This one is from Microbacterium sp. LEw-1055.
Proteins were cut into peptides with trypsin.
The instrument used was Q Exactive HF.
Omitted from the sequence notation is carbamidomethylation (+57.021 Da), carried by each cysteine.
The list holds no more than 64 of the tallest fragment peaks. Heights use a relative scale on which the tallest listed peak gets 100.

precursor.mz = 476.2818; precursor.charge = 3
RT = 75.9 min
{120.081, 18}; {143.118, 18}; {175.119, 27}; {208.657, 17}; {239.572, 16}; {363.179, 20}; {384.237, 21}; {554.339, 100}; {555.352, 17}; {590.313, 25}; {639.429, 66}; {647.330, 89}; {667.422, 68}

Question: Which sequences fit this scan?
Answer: RLNIGIIGGGLMGR
Confidence: 99%

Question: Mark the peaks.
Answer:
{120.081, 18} unknown; {143.118, 18} unknown; {175.119, 27} y1; {208.657, 17} unknown; {239.572, 16} unknown; {363.179, 20} y3; {384.237, 21} b3; {554.339, 100} b5; {555.352, 17} unknown; {590.313, 25} y6; {639.429, 66} a6; {647.330, 89} y7; {667.422, 68} b6

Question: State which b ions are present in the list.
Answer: b3, b5 and b6.